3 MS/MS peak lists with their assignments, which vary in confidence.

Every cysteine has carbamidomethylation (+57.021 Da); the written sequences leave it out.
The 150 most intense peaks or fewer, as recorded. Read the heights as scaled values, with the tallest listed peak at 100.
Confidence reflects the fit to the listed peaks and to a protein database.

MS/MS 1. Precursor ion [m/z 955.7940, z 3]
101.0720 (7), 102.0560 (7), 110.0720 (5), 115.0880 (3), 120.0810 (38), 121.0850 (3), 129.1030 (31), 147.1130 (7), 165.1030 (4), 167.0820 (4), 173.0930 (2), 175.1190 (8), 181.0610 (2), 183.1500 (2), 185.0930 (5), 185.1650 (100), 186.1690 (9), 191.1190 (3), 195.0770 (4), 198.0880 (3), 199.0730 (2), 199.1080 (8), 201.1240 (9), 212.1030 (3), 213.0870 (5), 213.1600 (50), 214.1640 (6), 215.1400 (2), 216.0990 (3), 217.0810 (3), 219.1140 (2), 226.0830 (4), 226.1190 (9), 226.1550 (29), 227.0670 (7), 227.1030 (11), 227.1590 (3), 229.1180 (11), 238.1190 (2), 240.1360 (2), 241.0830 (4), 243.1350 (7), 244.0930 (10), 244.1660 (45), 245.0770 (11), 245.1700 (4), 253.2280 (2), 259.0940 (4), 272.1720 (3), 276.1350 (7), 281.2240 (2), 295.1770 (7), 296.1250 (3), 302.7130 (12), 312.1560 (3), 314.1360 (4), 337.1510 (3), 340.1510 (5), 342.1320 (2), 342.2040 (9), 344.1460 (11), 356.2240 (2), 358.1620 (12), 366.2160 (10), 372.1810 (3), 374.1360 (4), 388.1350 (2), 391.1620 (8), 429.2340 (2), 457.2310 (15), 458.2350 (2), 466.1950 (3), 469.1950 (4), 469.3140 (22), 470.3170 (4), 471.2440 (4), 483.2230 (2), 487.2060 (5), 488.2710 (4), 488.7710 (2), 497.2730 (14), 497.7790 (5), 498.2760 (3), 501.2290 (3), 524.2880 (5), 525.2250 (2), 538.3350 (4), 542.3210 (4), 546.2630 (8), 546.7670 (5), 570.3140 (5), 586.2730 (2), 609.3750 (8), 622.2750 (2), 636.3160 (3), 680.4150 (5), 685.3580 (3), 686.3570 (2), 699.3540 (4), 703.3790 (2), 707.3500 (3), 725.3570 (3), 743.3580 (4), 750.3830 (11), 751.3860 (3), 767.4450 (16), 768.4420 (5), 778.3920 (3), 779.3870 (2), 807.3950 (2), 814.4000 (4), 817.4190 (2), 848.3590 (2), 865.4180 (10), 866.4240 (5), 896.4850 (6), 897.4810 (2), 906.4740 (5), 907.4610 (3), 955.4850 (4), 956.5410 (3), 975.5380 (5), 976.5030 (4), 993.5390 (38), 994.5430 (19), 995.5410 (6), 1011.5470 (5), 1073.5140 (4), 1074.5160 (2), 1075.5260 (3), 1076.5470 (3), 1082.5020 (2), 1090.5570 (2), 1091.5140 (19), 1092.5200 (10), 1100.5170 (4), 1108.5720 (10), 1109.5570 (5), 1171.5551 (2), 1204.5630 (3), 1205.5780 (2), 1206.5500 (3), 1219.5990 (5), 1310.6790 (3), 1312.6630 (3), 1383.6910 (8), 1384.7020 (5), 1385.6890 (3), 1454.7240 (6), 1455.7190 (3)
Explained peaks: nothing assigned
Assignment: no confident match
Neutral mass: 2864.360 Da

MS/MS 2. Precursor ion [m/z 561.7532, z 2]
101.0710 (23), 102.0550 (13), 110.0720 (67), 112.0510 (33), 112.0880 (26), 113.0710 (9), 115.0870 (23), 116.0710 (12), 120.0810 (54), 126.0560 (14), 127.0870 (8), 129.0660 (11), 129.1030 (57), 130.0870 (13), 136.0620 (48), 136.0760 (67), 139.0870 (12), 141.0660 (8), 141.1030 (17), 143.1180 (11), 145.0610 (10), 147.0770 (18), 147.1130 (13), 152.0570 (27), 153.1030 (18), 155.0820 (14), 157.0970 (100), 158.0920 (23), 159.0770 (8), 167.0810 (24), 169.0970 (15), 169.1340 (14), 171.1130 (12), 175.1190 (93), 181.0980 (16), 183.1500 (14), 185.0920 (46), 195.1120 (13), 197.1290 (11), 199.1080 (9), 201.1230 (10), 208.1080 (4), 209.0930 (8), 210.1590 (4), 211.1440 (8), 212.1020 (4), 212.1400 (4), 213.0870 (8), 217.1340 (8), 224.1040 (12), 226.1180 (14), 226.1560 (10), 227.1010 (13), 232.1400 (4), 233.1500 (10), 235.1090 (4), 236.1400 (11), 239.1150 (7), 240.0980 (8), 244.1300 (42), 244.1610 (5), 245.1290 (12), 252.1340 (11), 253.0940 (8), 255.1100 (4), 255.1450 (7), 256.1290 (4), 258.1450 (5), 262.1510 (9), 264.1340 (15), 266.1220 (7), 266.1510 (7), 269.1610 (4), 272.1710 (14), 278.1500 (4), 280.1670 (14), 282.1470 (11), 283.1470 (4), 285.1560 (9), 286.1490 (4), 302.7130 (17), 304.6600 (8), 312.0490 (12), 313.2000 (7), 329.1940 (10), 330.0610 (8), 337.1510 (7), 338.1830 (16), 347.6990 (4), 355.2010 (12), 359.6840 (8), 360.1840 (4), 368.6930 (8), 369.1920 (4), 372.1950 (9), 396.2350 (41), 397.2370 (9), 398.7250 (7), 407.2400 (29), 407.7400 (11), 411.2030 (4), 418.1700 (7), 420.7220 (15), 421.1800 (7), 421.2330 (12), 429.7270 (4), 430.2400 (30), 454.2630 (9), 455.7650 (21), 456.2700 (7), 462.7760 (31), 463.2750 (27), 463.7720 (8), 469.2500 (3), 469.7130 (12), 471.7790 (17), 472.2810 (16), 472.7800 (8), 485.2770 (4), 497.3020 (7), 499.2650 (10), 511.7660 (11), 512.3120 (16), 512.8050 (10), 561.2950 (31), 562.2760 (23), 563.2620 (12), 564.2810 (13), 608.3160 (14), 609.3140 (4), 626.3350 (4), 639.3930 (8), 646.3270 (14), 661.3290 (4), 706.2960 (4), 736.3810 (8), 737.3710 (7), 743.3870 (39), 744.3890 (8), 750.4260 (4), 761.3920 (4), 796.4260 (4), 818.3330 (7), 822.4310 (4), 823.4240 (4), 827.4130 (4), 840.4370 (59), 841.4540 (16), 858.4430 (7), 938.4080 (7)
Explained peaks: 112.0880 [immonium R-NH3]; 120.0810 [immonium F]; 157.0970 [a2]; 158.0920 [y1-NH3]; 167.0810 [b2-H2O]; 175.1190 [y1]; 185.0920 [b2]; 232.1400 [y2]; 256.1290 [internal-PTG]; 264.1340 [b3-H2O]; 282.1470 [b3]; 372.1950 [y7-H3PO4++]; 420.7220 [y8-H3PO4++]; 421.1800 [y7++]; 430.2400 [y4]; 469.2500 [y9-H3PO4++]; 469.7130 [y8++]; 499.2650 [y5-H3PO4]; 646.3270 [y6-H3PO4]; 743.3870 [y7-H3PO4]; 744.3890 [y7-H3PO4 isotope]; 840.4370 [y8-H3PO4]; 938.4080 [y8]
Assignment: SPPPFS(ph)PTGR - 90%
Precursor error: +1.0 ppm
Neutral mass: 1121.492 Da

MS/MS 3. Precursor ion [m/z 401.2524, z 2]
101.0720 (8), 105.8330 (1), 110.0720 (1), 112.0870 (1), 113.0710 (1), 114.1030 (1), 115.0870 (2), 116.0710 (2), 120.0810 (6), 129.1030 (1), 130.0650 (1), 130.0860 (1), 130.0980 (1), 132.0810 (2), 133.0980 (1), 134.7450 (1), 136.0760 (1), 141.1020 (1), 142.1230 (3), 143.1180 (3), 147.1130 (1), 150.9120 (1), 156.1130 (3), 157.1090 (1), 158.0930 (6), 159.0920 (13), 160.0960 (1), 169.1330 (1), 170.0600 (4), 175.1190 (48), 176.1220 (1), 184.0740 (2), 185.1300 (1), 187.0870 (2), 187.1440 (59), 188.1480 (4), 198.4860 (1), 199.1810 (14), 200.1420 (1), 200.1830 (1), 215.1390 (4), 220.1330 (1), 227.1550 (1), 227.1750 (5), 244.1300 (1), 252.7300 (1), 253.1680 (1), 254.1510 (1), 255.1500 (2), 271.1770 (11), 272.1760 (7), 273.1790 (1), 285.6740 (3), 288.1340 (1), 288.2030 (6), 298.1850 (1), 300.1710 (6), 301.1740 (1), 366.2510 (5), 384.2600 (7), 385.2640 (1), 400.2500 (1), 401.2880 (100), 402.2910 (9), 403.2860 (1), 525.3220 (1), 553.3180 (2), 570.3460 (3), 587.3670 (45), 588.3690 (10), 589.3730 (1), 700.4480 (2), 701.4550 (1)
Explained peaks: 112.0870 [immonium R-NH3]; 157.1090 [y1-H2O]; 158.0930 [y1-NH3]; 175.1190 [y1]; 176.1220 [y1 isotope]; 187.1440 [a2]; 188.1480 [a2 isotope]; 215.1390 [b2]; 254.1510 [b3-H2O]; 271.1770 [y2-NH3]; 285.6740 [y5-NH3++]; 288.2030 [y2]; 587.3670 [y5]; 588.3690 [y5 isotope]; 589.3730 [y5 2nd isotope]; 700.4480 [y6]; 701.4550 [y6 isotope]
Assignment: TLGNKLR - 60%
Neutral mass: 800.490 Da

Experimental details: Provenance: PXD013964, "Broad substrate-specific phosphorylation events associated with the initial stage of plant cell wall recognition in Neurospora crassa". Organism: Neurospora crassa. Proteins were proteolysed with trypsin. Analysis was carried out on Q Exactive.